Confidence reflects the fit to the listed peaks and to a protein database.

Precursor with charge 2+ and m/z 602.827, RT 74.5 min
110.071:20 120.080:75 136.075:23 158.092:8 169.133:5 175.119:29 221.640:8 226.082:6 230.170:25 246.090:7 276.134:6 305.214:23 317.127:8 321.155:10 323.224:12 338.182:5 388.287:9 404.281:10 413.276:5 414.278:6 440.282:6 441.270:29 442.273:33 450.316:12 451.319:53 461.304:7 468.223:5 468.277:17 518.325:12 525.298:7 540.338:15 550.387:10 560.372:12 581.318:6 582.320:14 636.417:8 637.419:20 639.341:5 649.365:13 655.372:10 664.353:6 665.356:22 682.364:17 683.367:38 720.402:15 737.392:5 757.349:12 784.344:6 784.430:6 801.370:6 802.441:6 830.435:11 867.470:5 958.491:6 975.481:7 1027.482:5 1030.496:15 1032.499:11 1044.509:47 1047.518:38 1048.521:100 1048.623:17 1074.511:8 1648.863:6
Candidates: {"(tmtpro)-VNMAFYR": "99%"}
Chemical formula: C49[13C]7H86N12[15N]2O13S
Monoisotopic mass: 1203.6395 Da
Matched intensity: 25%
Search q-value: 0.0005
Source protein: Lysyl oxidase homolog 3 (Loxl3, Q9Z175)
Protein positions: 226-232
Taxon: Mus musculus
Observed mass: 1203.639 Da
Order not fixed by the main ion series: none
Fragment ions: immonium F = 120.080 | immonium Y = 136.075 | y1-NH3 = 158.092 | y1 = 175.119 | whole tag = 305.214 | int. NMA = 317.127 | y2-NH3 = 321.155 | y2 = 338.182 | b1 = 404.281 | y3-NH3 = 468.223 | b2 = 518.325 | b3 = 649.365 | b4 = 720.402 | y6-NH3 = 784.344 | y6 = 801.370 | b5 = 867.470
Further peaks fit a co-eluting peptide: (tmtpro)-YGGTFQNVSVK(tmtpro), charge 3, m/z 603.34; its peaks: y1 = 451.319 | b2 = 525.298 | y2 = 550.387 | b3 = 582.320 | y3 = 637.419 | b4 = 683.367 | b5 = 830.435 | b6 = 958.491

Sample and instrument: The sample was prepared from Mus musculus. Recorded for this sample: material: chondrocytes; extract: total protein (unenriched); fraction: 01. The digesting enzyme was trypsin. The peptides were measured on Orbitrap Fusion Lumos.